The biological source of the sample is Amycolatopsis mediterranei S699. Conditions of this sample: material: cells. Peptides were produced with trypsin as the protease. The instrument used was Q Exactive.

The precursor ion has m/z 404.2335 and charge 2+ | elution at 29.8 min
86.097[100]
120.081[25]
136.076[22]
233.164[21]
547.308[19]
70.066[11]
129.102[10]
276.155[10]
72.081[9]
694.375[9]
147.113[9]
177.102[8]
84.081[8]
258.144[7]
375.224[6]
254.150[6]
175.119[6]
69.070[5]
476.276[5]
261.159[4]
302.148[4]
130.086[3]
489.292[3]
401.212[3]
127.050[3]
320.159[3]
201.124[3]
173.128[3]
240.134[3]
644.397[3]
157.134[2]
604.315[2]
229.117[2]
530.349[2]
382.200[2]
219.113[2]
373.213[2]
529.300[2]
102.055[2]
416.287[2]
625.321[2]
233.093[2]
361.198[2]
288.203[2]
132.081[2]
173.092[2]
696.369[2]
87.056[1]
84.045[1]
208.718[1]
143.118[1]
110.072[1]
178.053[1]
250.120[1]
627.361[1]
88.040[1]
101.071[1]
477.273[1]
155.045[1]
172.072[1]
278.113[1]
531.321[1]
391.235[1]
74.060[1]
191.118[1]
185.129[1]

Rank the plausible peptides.
1. IFATVEK: 0.99

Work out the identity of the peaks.
72.081 (immonium V); 74.060 (immonium T); 84.045 (immonium E-H2O); 84.081 (immonium K-NH3); 86.097 (immonium L/I); 102.055 (immonium E); 120.081 (immonium F); 129.102 (y1-H2O+); 130.086 (y1-NH3+); 147.113 (y1+); 173.092 (AT internal); 173.128 (TV-CO internal); 191.118 (FA-CO internal); 201.124 (TV internal); 219.113 (FA internal); 229.117 (VE internal); 233.164 (a2+); 258.144 (y2-H2O+); 261.159 (b2+); 276.155 (y2+); 302.148 (FAT-H2O internal); 320.159 (FAT internal); 375.224 (y3+); 476.276 (y4+); 529.300 (y5-H2O+); 547.308 (y5+); 694.375 (y6+)

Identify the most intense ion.
The identity of the m/z 86.097 peak is immonium L/I: the immonium ion of leucine or isoleucine.